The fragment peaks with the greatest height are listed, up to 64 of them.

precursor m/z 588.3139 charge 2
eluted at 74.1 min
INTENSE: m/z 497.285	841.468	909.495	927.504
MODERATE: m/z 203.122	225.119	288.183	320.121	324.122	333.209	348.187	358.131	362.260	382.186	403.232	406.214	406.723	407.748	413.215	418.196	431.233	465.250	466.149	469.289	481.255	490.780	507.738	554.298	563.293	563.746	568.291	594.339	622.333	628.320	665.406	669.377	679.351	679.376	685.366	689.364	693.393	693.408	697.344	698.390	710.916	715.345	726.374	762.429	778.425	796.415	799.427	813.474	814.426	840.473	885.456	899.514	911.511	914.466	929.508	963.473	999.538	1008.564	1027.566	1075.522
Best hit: VIFHPVFSVM
Certainty: 99%
Other contenders: n/a
Modified residues: none | Molecular formula: C58H86N12O12S | Calculated mass: 1174.6209 Da | Mass error: -6.5 ppm | Explained intensity: 43% | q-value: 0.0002 | Source protein: Platelet-activating factor acetylhydrolase IB subunit beta (PAFAH1B1, P43034) | Organism: Homo sapiens | Specificity: one end was not made by the enzyme | Order not shown by the fragments: V1-I2, F3-H4, V9-M10
Fragment ions:
ion	m/z
y6	679.35
y8 +FH	963.47
b4	497.29
b5 +P	594.34
b6 +V	693.41
b7 +F	840.47
b8 +S	927.50
b8-H2O	909.50
b9-H2O	1008.56
a4	469.29
a8	899.51
int FHP	382.19
int FHPV	481.26

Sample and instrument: Sample species: Homo sapiens. Recorded for this sample: material: esophagogastric junction tissue. Proteins were cut into peptides with trypsin. Acquired on autoflex.